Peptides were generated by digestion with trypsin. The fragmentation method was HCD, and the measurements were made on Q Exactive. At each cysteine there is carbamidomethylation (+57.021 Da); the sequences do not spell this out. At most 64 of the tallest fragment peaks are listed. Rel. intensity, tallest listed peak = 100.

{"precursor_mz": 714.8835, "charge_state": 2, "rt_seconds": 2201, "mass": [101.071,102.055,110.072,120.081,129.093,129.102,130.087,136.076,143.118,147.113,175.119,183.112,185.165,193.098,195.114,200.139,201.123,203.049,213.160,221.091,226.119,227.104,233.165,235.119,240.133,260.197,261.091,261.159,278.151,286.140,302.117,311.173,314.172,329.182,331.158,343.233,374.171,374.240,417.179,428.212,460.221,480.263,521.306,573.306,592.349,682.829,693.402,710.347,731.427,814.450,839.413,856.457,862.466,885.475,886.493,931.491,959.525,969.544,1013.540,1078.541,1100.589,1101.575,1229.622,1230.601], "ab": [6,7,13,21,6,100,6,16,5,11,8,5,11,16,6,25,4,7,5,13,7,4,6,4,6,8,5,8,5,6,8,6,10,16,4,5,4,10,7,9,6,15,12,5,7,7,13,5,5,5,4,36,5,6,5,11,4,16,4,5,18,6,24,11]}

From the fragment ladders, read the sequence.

The neutral mass is 1427.752 Da for the 2+ precursor at m/z 714.8835.

Stepping through the y ions from the C-terminus, beginning from water plus a proton (19.018):
y1 147.113: +128.095 = K
y2 260.197: +113.084 = L/I
y3 374.240: +114.043 = N
y4 521.306: +147.066 = F
y5 592.349: +71.043 = A
y6 693.402: +101.053 = T
y7 856.457: +163.055 = Y
y8 969.544: +113.087 = L/I
y9 1100.589: +131.045 = M
y10 1229.622: +129.033 = E
The gap from the last y ion to the whole peptide (MH+) is 199.14, which corresponds to a gap that fits A + K (order open)

For the b series, read from the N-terminus and start from a proton (1.007):
b2 200.139: +199.132 = a gap that fits A + K (order open)
b3 329.182: +129.043 = E
b4 460.221: +131.039 = M
b5 573.306: +113.085 = L/I

Partial sequence: {199.132}EMLYTAFNLK. Leu and Ile weigh the same, so both are written L.

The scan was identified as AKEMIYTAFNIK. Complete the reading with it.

Gap 199.132 -> AK (199.132)
Total: 1427.748 Da calculated, 1427.752 Da from the precursor.

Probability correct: 99%
Fragment assignments: Imm-E = 102.055, Imm-F = 120.081, y1-H2O = 129.102, y1-NH3 = 130.087, Imm-Y = 136.076, y1 = 147.113, b2-NH3 = 183.112, b2 = 200.139, y2 = 260.197, b3-H2O = 311.173, b3 = 329.182, y3 = 374.240, b4 = 460.221, y4 = 521.306, b5 = 573.306, y5 = 592.349, y6 = 693.402, y7 = 856.457, y8 = 969.544, y9 = 1100.589, y10 = 1229.622